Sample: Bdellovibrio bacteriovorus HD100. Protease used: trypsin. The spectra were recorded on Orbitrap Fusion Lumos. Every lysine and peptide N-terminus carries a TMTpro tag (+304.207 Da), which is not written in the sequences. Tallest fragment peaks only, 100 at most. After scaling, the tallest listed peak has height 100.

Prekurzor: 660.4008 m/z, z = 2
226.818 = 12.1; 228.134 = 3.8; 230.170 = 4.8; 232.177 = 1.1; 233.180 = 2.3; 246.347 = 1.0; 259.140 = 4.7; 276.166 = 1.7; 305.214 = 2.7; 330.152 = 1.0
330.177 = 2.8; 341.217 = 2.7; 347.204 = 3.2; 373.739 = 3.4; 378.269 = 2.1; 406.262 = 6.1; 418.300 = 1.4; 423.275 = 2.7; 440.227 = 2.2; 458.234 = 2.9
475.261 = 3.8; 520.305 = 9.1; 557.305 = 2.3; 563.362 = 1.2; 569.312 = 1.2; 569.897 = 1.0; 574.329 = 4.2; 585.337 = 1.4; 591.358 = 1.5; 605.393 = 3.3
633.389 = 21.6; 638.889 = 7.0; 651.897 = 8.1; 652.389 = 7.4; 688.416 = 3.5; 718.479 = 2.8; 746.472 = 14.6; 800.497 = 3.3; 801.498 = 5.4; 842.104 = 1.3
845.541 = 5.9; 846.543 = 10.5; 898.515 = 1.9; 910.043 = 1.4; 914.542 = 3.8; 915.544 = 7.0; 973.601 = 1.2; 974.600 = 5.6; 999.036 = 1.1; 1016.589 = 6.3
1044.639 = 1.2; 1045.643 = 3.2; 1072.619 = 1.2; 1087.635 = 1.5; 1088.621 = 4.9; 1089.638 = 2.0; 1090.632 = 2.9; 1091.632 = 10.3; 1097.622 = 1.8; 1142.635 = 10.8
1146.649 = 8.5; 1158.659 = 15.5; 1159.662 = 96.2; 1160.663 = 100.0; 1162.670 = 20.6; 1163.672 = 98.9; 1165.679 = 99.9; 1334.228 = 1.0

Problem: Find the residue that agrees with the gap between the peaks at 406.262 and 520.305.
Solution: Gap 114.043: asparagine (N), residue mass 114.043.

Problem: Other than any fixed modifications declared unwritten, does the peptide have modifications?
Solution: None to report.

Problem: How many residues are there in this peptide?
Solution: 9 amino acid residues.

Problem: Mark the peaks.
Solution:
- 276.166: y2 +TR
- 347.204: y3 +A
- 475.261: y4 +Q
- 574.329: y5 +V
- 800.497: y7 +LI
- 914.542: y8 +N
- 406.262: b1 +T
- 520.305: b2 +N
- 633.389: b3 +L
- 746.472: b4 +I
- 845.541: b5 +V
- 973.601: b6 +Q
- 1044.639: b7 +A
- 259.140: y2-NH3
- 330.177: y3-NH3
- 458.234: y4-NH3
- 557.305: y5-NH3
- 378.269: a1
- 605.393: a3
- 718.479: a4
- 305.214: whole tag

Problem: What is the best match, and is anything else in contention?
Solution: TNLIVQATR
Estimated confidence: very high, 99%
Could also be: none

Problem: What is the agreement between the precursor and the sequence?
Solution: theoretical_mz=660.4019; error=-1.7 ppm.

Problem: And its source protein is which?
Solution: Uncharacterized protein (Bd2229, Q6MKZ7), residues 101 to 109.